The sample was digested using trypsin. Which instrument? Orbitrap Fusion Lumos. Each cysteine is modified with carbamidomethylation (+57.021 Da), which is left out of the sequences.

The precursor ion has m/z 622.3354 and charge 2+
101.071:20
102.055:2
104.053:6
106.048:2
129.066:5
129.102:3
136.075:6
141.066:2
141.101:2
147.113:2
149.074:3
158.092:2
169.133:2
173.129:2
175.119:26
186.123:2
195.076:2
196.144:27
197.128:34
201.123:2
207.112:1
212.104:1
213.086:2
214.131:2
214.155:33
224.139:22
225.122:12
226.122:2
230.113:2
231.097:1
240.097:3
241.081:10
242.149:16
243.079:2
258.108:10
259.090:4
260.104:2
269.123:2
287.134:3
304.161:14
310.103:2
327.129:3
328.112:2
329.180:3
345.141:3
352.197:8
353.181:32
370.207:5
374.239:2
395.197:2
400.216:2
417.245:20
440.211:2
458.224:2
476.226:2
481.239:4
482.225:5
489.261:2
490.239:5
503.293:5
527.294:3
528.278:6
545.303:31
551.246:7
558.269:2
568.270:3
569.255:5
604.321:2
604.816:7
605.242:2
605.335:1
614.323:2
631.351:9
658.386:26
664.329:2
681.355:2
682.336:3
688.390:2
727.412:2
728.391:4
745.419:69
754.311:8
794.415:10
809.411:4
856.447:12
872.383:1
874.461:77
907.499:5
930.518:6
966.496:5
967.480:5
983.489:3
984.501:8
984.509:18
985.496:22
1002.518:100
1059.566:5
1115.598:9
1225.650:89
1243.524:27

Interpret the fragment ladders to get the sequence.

The precursor has m/z 622.3354 and charge 2+, which gives a neutral mass of 1242.656 Da.

y series | from C-terminus | start H2O + H+ (19.018):
y1 175.119: +156.101 = R
y2 304.161: +129.042 = E
y3 417.245: +113.084 = L/I
y4 545.303: +128.058 = Q
y5 658.386: +113.083 = L/I
y6 745.419: +87.033 = S
y7 874.461: +129.042 = E
y8 1002.518: +128.057 = Q
y9 1115.598: +113.080 = L/I
What is left from the last y ion to MH+: 128.07 = Q

b ladder (N-terminus first), start = proton (1.007):
b2 242.149: +241.142 = a gap consistent with L/I + Q
b3 370.207: +128.058 = Q

The peptide assignment is QLQESLQIER, for which the calculated mass is 1242.657 Da. The steps do not tell L from I, so the letters chosen there are not shown by the ladders.

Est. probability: 0.99
Peak assignments: y1 = 175.119, y2 = 304.161, y3 = 417.245, y4 = 545.303, y5 = 658.386, y6 = 745.419, y7 = 874.461, y8 = 1002.518, y9 = 1115.598, b2 = 242.149, b3 = 370.207, y1-NH3 = 158.092, y2-NH3 = 287.134, y3-NH3 = 400.216, y4-H2O = 527.294, y4-NH3 = 528.278, y6-H2O = 727.412, y6-NH3 = 728.391, y7-H2O = 856.447, y8-H2O = 984.509, y8-NH3 = 985.496, b2-H2O = 224.139, b2-NH3 = 225.122, b3-H2O = 352.197, b3-NH3 = 353.181, b4-H2O = 481.239, b4-NH3 = 482.225, b5-H2O = 568.270, b5-NH3 = 569.255, b6-H2O = 681.355, b6-NH3 = 682.336, b7-H2O = 809.411, a1 = 101.071, a2 = 214.155, int. SL-CO = 173.129, int. SL = 201.123, int. QE-CO = 230.113, int. QE-H2O = 240.097, int. QE = 258.108, int. QES-H2O = 327.129, int. SLQ = 329.180, int. QES = 345.141, int. LQES = 458.224, immonium E = 102.055